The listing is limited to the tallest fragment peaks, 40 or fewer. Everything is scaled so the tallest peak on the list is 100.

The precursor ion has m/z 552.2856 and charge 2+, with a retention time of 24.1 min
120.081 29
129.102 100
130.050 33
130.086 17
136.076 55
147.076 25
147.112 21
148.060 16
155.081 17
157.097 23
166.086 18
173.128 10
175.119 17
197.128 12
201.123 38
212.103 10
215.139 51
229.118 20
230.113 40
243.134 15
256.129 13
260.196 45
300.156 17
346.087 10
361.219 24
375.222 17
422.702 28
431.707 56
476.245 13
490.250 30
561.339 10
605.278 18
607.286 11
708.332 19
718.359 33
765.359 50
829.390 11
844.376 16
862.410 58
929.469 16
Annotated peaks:
- 147.11: y1
- 260.20: y2
- 375.22: y3
- 490.25: y4
- 605.28: y5
- 718.36: y6
- 157.10: b2
- 130.09: y1-NH3
- 829.39: y7-NH3
- 129.10: a2
- 346.09: internal DN(deam)D
Sequences that fit:
- GVTQIDN(deam)DLK	90%
PTMs: deamidation on N7 | Formula: C46H78N12O19 | Mass error: +5.5 ppm | Intensity explained: 31% | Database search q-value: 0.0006 | Organism: Mus musculus | Observed mass: 1102.557 Da

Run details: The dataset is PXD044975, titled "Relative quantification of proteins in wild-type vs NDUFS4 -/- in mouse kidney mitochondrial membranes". Organism of origin: Mus musculus. Recorded for this sample: material: kidney mitochondrial membranes; genotype: Ndufs4 knockout (-/-); health: Leigh syndrome model; time: age 4-5 weeks. Enzyme: trypsin. Spectra were acquired by HCD fragmentation; the instrument was Q Exactive HF.